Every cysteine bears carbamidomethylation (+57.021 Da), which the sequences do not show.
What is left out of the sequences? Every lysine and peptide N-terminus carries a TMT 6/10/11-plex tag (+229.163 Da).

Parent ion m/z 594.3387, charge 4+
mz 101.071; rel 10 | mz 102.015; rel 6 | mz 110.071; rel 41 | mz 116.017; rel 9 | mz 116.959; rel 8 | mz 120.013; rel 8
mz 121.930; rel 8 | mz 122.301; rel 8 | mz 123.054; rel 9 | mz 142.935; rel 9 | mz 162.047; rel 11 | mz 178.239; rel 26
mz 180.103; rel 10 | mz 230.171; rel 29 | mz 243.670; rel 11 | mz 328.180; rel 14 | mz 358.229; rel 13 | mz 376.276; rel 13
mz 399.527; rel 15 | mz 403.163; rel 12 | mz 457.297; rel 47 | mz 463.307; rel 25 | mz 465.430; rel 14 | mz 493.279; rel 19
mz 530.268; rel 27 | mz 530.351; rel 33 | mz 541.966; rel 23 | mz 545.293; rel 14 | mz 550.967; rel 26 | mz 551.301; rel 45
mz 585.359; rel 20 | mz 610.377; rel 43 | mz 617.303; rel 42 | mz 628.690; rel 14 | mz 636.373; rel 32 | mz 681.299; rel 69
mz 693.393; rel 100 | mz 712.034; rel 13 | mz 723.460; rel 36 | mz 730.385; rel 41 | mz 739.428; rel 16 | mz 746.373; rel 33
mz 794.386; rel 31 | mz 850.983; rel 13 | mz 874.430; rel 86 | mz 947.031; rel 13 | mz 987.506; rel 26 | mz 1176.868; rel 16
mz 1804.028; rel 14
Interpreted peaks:
* 376.28 = y1+
* 463.31 = y2+
* 610.38 = y3+
* 723.46 = y4+
* 636.37 = b7++
* 693.39 = b8++
* 551.30 = b10+++
* 101.07 = immonium Q
* 110.07 = immonium H
* 230.17 = cleaved tag
Best match: KQQGLEENHELFSK (90%)
Mods: only the fixed ones
Elemental formula: C97[13C]12H175N24[15N]3O31
Error: -0.2 ppm
Share of listed intensity explained: 31%
Bonds covered: 6 of 13
Species: Felis catus
Measured neutral mass: 2373.326 Da
Stretches of unproven order: K1-E7, H9-E10

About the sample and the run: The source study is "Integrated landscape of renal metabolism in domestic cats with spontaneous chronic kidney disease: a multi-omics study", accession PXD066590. Material from Felis catus was analysed. The protease here was trypsin. The mass spectrometer was Orbitrap Fusion Lumos.